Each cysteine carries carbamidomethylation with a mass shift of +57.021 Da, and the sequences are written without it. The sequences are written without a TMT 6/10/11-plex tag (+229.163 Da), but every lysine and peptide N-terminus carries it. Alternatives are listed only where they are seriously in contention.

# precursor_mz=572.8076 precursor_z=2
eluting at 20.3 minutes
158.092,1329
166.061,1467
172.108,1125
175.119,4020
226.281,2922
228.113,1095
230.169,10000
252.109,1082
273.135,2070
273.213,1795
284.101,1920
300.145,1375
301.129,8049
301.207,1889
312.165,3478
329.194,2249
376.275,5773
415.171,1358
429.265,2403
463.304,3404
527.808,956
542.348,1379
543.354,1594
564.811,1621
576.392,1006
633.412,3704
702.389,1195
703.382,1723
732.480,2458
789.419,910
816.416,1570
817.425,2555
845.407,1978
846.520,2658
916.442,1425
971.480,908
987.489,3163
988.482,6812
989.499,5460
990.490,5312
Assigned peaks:
- y1 +R, 175.119
- y3 +PG, 329.194
- b1 +A, 301.207
- b2 +Q, 429.265
- b3 +L, 542.348
- b4 +C, 702.389
- b5 +N, 816.416
- y1-17, 158.092
- y3-17, 312.165
- a1, 273.213
- tag ion, 230.169
Suggested sequence: AQLCNPGR
Reliability: confident
Mods: only the fixed ones
Formula: C44[13C]4H82N15[15N]O14S
Share of listed intensity explained: 29%
Backbone bonds with an ion: 6 of 7
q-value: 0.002
Protein match: Optic atrophy 3 protein (OPA3, Q9H6K4)
Residues: 161-168
Precursor neutral mass: 1143.601 Da
Residues the ladder does not order: P6-G7

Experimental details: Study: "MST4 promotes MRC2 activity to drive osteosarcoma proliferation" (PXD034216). Taxon: Homo sapiens. Conditions of this sample: strain: SaOS-2; material: osteosarcoma cells; tmt mix: MST4 overexpression and empty vector control, three replicates each. Digested with trypsin. Peptides were fragmented with HCD and the spectra were recorded on Orbitrap Fusion.